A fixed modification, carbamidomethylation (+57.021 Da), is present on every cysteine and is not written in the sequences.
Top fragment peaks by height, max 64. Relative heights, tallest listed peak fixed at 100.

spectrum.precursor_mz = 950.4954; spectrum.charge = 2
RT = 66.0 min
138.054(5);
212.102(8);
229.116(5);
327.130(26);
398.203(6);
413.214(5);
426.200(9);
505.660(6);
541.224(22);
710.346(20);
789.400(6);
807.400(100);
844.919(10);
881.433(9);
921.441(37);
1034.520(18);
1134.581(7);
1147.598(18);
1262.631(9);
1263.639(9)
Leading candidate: VLPNDVDLLNPPAEHEK, high
Chemical formula: C84H134N22O28; Error: +1.3 ppm; Share of listed intensity explained: 86%; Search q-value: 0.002; Protein match: 40S ribosomal protein S27 (A0A3Q7ES43); Taxon: Solanum lycopersicum; Precursor neutral mass: 1898.976 Da; Termini: one end was not made by the enzyme; Order not fixed by the main ion series: V1-V6, P12-E14, H15-K17
Labelled peaks: {"212.102": "internal-PN", "229.116": "internal-DL", "327.130": "internal-PND", "413.214": "y3", "426.200": "internal-PNDV", "541.224": "internal-PNDVD", "710.346": "y6", "807.400": "y7", "921.441": "y8", "1034.520": "y9", "1147.598": "y10", "1262.631": "y11", "1263.639": "y11 isotope"}

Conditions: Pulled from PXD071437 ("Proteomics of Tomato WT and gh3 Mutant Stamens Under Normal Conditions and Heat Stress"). This one is from Solanum lycopersicum. Experimental condition: strain: Micro-Tom; material: stamens from 10 mm floral buds. Proteins were subjected to digestion with trypsin. The measurements were made on Q Exactive.